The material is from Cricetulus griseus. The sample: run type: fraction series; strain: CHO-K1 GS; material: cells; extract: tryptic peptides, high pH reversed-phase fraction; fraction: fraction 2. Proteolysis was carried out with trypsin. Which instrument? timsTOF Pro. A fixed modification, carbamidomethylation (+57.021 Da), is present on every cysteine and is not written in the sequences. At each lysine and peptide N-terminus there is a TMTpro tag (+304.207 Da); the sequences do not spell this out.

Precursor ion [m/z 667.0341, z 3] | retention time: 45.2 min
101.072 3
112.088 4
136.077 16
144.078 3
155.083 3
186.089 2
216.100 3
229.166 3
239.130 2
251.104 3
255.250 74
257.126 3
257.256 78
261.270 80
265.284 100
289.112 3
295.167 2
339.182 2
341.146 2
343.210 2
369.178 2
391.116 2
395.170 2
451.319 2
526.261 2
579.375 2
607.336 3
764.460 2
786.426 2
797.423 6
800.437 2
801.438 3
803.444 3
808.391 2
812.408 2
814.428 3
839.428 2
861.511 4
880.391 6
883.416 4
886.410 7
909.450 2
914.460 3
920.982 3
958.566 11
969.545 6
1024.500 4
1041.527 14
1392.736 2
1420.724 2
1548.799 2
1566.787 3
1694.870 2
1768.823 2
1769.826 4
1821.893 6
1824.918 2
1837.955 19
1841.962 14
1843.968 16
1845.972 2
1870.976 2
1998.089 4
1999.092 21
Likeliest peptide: SQSYRDPPGQQK (70%)
Precursor neutral mass: 1998.080 Da
Peak identities: 451.319 [y1], 579.375 [y2], 764.460 [y4], 861.511 [y5], 958.566 [y6], 1392.736 [y9], 607.336 [b3], 1041.527 [b6], 1420.724 [b10], 1548.799 [b11], 1024.500 [b6-NH3], 1999.092 [p], 101.072 [Q immonium], 112.088 [R-NH3 immonium], 136.077 [Y immonium]